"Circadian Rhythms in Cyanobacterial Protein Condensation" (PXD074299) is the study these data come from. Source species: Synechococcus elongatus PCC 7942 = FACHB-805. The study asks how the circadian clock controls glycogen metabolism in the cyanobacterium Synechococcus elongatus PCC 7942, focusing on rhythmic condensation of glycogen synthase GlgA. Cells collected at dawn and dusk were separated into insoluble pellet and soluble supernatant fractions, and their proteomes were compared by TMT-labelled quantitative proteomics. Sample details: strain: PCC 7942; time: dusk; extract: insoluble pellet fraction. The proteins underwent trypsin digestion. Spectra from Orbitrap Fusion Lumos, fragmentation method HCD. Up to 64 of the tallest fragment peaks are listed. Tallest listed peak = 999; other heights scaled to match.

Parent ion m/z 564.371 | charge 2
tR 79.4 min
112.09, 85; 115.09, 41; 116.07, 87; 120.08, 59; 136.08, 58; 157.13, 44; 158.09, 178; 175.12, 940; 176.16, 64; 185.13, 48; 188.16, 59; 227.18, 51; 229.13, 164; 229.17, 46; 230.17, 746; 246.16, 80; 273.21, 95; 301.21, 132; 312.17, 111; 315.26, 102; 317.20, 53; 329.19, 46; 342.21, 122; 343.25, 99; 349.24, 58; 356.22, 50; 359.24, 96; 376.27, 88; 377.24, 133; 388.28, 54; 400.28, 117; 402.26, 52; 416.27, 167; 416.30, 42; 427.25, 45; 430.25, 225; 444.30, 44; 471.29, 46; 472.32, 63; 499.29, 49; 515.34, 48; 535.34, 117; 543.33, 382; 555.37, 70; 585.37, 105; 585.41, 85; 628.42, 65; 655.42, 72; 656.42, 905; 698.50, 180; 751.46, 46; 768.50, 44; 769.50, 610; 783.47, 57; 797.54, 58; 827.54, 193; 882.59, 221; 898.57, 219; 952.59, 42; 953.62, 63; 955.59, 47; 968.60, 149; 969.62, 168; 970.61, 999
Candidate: [TMT6plex]-AELLILAR - 0.75; alternatively [TMT6plex]-AELLLIAR - 0.25
These differ only by I and L, which have the same mass.
Ions assigned for the leading candidate:
* 175.12 = y1
* 246.16 = y2
* 359.24 = y3
* 472.32 = y4
* 585.41 = y5
* 698.50 = y6
* 827.54 = y7
* 301.21 = b1
* 430.25 = b2
* 543.33 = b3
* 656.42 = b4
* 769.50 = b5
* 882.59 = b6
* 953.62 = b7
* 158.09 = y1-NH3
* 229.13 = y2-NH3
* 342.21 = y3-NH3
* 273.21 = a1
* 402.26 = a2
* 515.34 = a3
* 628.42 = a4
* 555.37 = p-H2O²⁺
* 157.13 = internal-LA-CO
* 185.13 = internal-LA
* 227.18 = internal-LL
* 356.22 = internal-ELL
* 112.09 = imm(R-NH3)
* 230.17 = intact tag